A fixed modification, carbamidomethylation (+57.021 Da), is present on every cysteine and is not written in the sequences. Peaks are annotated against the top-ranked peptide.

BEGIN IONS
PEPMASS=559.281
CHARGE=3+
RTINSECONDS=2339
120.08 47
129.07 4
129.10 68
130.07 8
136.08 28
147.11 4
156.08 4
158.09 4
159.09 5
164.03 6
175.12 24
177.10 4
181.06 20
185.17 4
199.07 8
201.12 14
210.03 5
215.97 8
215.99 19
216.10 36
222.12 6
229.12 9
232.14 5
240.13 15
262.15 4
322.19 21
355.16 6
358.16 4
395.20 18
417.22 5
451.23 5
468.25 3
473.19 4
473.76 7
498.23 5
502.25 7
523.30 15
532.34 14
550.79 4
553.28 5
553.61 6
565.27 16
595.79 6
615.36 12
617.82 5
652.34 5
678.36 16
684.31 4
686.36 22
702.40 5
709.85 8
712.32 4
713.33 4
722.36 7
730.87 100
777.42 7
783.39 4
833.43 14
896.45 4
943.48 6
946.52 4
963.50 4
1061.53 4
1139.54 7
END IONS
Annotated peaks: 175.12 -> y1; 232.14 -> y2; 395.20 -> y3; 523.30 -> y4; 262.15 -> y4++; 686.36 -> y5; 833.43 -> y6; 417.22 -> y6++; 946.52 -> y7; 473.76 -> y7++; 1061.53 -> y8; 595.79 -> y9++; 652.34 -> y10++; 709.85 -> y11++; 158.09 -> y1-NH3; 240.13 -> b2-H2O; 355.16 -> b3-H2O; 468.25 -> b4-H2O; 712.32 -> b6-H2O; 553.28 -> p-H2O+++; 553.61 -> p-NH3+++; 358.16 -> internal-DLE; 120.08 -> immonium F; 136.08 -> immonium Y
Peptide matches:
- EKDLEDLFYKYGR, probability 99%
Mods: none
Formula: C77H114N18O24
Theoretical neutral mass: 1674.8253 Da
Explained intensity: 35%
Cleavages seen: 11 of 12
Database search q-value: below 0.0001
Protein match: Serine/arginine-rich splicing factor 9 (SRSF9, Q13242)
Location: 27-39
Species: Homo sapiens
Precursor neutral mass: 1674.821 Da
Order not fixed by the main ion series: E1-K2

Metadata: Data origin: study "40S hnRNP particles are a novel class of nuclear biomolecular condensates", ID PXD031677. Sample from Homo sapiens. Proteins were subjected to digestion with trypsin.